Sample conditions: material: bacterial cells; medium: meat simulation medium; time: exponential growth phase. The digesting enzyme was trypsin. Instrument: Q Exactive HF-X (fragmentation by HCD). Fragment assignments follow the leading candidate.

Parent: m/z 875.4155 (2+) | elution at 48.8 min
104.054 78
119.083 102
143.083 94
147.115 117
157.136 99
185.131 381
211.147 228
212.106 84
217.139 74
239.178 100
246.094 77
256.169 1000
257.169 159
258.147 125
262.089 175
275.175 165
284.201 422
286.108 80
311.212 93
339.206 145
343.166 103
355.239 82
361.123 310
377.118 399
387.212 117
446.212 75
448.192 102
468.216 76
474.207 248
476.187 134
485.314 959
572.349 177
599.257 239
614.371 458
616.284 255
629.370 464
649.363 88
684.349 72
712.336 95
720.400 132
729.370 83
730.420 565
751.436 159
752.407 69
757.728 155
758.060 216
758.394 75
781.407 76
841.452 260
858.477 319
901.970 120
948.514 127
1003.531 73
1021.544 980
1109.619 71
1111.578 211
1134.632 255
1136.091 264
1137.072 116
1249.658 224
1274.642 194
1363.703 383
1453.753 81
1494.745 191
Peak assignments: y1 147.12; y6 649.36; y7 720.40; y9 948.51; y10 1111.58; y11 1274.64; b2 262.09; b3 377.12; b4 476.19; a4 448.19
Potential peptides:
1. TC[+57.0215]DVYYDIASSQLSK - 90%
Modifications: carbamidomethylation on C2; Calculated monoisotopic mass: 1748.7927 Da; Source protein: ABC transporter ATP-binding protein (RAK27_16595, A0AAW9K7V0); Position in protein: 558-572; Species: Carnobacterium maltaromaticum; Observed mass: 1748.816 Da; Order not shown by the fragments: T1-C2, D7-I8, S10-S14
Likely interfering peptide: AAIMNDIYQTGSPLQK (2+, m/z 875.46): b2 143.08; b3 256.17; y2 275.18; b4 387.21; y4 485.31; y5 572.35; b6 616.28; y6 629.37; b7 729.37; y7 730.42; y8 858.48; y9 1021.54; y10 1134.63; y11 1249.66; y12 1363.70; y13 1494.75